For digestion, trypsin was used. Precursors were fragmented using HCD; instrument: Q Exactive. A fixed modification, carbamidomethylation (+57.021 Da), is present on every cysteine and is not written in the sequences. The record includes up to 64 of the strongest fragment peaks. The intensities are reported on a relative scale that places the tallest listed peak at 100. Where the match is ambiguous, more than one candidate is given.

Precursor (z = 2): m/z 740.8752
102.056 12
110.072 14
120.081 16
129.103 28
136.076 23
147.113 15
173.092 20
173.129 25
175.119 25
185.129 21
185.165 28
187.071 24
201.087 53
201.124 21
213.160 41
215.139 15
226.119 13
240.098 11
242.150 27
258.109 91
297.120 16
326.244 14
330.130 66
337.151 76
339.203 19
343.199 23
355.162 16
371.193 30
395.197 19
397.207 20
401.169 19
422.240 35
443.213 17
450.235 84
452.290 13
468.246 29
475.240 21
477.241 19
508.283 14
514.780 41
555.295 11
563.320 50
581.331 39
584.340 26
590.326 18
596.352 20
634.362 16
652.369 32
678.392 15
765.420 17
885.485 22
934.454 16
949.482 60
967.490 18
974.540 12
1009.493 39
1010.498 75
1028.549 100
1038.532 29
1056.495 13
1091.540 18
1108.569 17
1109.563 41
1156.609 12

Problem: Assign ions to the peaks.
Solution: 102.056: Imm-E, 129.103: y1-H2O, 147.113: y1, 173.092: a2, 201.087: b2, 330.130: b3, 395.197: y3, 443.213: b4, 475.240: y8-H2O++, 508.283: y4, 590.326: y5-NH3, 678.392: y6, 765.420: y7, 949.482: y8-H2O, 967.490: y8, 974.540: y9-CH4SO, 1038.532: y9

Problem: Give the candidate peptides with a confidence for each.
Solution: AEEIAW(+15.99)SAVIM(+15.99)TK - 90%

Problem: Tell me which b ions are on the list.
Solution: b2, b3 and b4.

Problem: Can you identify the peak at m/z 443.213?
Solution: Assignment for m/z 443.213: b4, i.e. the first 4 residues (AEEI), charge 1+.